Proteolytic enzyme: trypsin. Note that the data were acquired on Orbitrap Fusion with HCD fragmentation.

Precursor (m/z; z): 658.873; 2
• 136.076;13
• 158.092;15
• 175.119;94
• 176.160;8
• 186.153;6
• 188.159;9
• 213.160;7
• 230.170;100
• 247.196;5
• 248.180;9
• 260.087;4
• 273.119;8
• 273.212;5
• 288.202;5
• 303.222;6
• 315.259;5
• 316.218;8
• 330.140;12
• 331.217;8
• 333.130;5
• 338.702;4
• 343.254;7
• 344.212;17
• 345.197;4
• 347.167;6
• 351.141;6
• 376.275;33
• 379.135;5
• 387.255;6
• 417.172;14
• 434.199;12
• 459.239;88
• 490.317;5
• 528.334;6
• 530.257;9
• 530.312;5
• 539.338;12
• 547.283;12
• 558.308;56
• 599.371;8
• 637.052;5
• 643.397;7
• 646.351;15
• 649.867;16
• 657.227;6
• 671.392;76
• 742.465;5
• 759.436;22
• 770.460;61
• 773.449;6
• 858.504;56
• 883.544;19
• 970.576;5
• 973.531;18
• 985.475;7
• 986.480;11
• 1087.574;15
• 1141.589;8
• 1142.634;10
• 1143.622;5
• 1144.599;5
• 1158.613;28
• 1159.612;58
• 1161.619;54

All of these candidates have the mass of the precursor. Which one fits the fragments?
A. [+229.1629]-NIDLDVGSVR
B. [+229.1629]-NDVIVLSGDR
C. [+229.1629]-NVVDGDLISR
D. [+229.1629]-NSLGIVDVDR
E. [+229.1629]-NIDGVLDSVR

Option B.

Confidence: 99%
Fragment annotation:
- 175.119: y1
- 347.167: y3
- 434.199: y4
- 547.283: y5
- 646.351: y6
- 759.436: y7
- 858.504: y8
- 973.531: y9
- 344.212: b1
- 459.239: b2
- 558.308: b3
- 671.392: b4
- 770.460: b5
- 883.544: b6
- 970.576: b7
- 1142.634: b9
- 158.092: y1-NH3
- 273.119: y2-NH3
- 330.140: y3-NH3
- 417.172: y4-NH3
- 530.257: y5-NH3
- 316.218: a1
- 530.312: a3
- 643.397: a4
- 742.465: a5
- 649.867: precursor-H2O 2+
- 213.160: internal-VI
- 260.087: internal-SGD
- 230.170: tag ion